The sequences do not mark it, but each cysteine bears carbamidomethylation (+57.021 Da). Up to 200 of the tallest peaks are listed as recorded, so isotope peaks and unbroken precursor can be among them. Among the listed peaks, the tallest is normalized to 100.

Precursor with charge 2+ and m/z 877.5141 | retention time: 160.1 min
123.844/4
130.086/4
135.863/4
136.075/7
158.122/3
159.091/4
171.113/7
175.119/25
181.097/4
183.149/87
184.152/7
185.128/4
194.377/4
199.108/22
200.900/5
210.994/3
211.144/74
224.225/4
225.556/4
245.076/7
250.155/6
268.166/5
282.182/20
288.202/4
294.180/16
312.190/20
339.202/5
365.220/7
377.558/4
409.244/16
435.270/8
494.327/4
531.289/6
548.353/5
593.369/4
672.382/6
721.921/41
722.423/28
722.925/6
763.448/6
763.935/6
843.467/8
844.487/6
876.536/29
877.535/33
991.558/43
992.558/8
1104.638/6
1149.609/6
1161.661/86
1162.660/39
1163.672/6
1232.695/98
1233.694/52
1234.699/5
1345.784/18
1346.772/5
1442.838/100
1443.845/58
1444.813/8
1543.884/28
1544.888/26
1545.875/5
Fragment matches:
y1: 175.119
y2: 288.202
y3: 435.270
y4: 548.353
y8: 991.558
y9: 1104.638
y10: 1161.661
y11: 1232.695
y12: 1345.784
y13: 1442.838
y13^2+: 721.921
y14: 1543.884
b2: 211.144
b3: 312.190
b4: 409.244
b6: 593.369
y14-NH3^2+: 763.935
b3-H2O: 294.180
a2: 183.149
internal-GL: 171.113
internal-PT-H2O: 181.097
internal-IA: 185.128
internal-PT: 199.108
internal-PIA: 282.182
internal-PIAG: 339.202
a2 isotope: 184.152
y13^2+ isotope: 722.423
y13^2+ 2nd isotope: 722.925
y8 isotope: 992.558
y10 isotope: 1162.660
y10 2nd isotope: 1163.672
y11 isotope: 1233.694
y11 2nd isotope: 1234.699
y13 isotope: 1443.845
y14 isotope: 1544.888
Matches:
1. LPTPIAGLDNTILFLR: 99%
Modified residues: none
Theoretical neutral mass: 1753.0138 Da
Precursor mass error: -0.1 ppm
Explained intensity: 83%
Backbone bonds with an ion: 11 of 15
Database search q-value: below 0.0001
Protein: LIM and calponin homology domains-containing protein 1 (Limch1, Q3UH68)
Position in protein: 72-87
Protein's organism: Mus musculus
Neutral mass: 1753.014 Da
Order taken from the database: L1-P2, D9-I12

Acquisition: The origin of the sample is Mus musculus. The sample: strain: Pkd1 flox/flox; Pax8rtTA; TetOCre; material: primary kidney cell culture; extract: anti-Anks3 immunoprecipitate, 75 kDa gel band. Digestion enzyme: trypsin. The instrument in this experiment was Q Exactive Plus.